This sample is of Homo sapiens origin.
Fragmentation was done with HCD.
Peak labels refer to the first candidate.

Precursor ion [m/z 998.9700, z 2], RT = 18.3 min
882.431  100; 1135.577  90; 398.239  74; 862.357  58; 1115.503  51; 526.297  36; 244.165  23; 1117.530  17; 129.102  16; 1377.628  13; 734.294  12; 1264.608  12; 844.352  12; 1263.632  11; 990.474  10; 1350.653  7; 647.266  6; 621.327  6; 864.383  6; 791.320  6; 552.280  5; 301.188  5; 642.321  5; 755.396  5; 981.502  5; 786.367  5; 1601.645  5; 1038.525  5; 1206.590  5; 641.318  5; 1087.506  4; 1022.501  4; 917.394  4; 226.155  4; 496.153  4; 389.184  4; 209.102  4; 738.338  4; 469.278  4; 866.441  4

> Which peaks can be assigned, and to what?
129.102 is y1-H2O, 226.155 is y2-H2O, 244.165 is y2, 301.188 is y3, 389.184 is b3, 398.239 is y4, 469.278 is y5, 526.297 is y6, 641.318 is y7, 647.266 is b5, 734.294 is b6, 791.320 is b7, 844.352 is b8-H2O, 862.357 is b8, 882.431 is y10, 917.394 is b20-NH3²⁺, 981.502 is y11, 990.474 is parent-NH3²⁺, 1038.525 is y12, 1087.506 is a11, 1115.503 is b11, 1135.577 is y13, 1206.590 is y14, 1263.632 is y15, 1350.653 is y16

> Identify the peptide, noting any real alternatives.
KMEEESGAPGVPSGN[Deamidated]GAPGPK (99%)

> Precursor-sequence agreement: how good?
Theoretical m/z 998.9677; mass error +2.3 ppm.